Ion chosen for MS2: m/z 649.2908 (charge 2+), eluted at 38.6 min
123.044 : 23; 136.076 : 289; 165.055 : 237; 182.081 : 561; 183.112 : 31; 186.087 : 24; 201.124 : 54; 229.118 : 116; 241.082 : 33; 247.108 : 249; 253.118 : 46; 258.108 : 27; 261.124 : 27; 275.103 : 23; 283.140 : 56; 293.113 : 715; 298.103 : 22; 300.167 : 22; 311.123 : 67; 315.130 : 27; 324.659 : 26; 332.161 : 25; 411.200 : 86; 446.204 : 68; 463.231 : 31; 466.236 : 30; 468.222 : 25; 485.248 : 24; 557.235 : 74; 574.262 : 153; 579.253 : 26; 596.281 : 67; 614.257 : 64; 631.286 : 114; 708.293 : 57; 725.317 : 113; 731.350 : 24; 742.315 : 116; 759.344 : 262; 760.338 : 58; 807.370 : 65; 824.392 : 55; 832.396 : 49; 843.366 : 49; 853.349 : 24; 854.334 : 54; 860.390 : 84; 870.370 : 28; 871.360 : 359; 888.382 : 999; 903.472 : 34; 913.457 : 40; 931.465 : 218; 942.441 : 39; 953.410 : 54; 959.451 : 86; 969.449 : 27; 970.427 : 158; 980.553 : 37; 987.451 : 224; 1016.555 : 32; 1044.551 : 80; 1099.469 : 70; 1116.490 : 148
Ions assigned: 182.081 is y1 +Y, 311.123 is y2 +E, 261.124 is b2 +YP, 332.161 is b3 +A, 446.204 is b4 +N, 574.262 is b5 +Q, 631.286 is b6 +G, 759.344 is b7 +Q, 888.382 is b8 +E, 987.451 is b9 +V, 1116.490 is b10 +E, 293.113 is y2-H2O, 557.235 is b5-NH3, 614.257 is b6-NH3, 742.315 is b7-NH3, 870.370 is b8-H2O, 871.360 is b8-NH3, 969.449 is b9-H2O, 970.427 is b9-NH3, 1099.469 is b10-NH3, 731.350 is a7, 860.390 is a8, 186.087 is int. AN, 201.124 is int. EV-CO, 229.118 is int. EV, 258.108 is int. QE, 283.140 is int. PAN, 315.130 is int. GQE, 411.200 is int. PANQ, 468.222 is int. PANQG, 596.281 is int. PANQGQ, 136.076 is imm(Y)
Putative IDs:
1) YPANQGQEVEY (very likely)
Modified residues: none
Calculated monoisotopic mass: 1296.5622 Da
Precursor mass error: +3.7 ppm
Matched intensity: 72%
Backbone bonds with an ion: 9 of 10
From protein: Pleiotropic regulator 1 (PLRG1, O43660)
Protein positions: 82-92
Order taken from the database: Y1-P2

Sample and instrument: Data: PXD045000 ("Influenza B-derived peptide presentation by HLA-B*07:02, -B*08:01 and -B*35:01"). Organism(s): Homo sapiens. Recorded for this sample: strain: C1R.B*35:01; material: B-lymphoblastoid cells; genotype: transfected with HLA-B*35:01; treatment: uninfected; extract: HLA class I peptides immunopurified with W6/32 antibody; fraction: pool 9. Protease: none. The measurements were made on Q Exactive.